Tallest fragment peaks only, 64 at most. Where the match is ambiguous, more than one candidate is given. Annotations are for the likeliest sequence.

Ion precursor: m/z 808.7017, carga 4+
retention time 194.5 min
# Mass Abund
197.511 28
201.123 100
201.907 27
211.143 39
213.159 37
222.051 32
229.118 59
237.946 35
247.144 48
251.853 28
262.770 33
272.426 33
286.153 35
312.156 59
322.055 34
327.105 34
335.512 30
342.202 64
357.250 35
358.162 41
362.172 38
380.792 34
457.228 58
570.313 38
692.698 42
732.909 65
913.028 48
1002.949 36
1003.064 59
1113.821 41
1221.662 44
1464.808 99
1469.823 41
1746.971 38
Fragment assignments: a2 at 201.123, b2 at 229.118, int(DPV) at 312.156, int(IEV) at 342.202, y3 at 357.250, b3 at 358.162, int(DVF) at 362.172, b4 at 457.228, b5 at 570.313, y12^2 at 732.909, y12 at 1464.808
Match: DIEVLLLSDPVDVFVIPSIFEYDKKPLK
Probability correct: 0.60
Next best: another sequence or form - 0.40

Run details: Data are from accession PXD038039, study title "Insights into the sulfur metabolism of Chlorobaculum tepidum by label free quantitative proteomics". The sample material stems from Chlorobaculum tepidum TLS. Experimental condition: material: whole cell lysate; time: 40 hours post incubation. Protease: trypsin. Frag. method: HCD.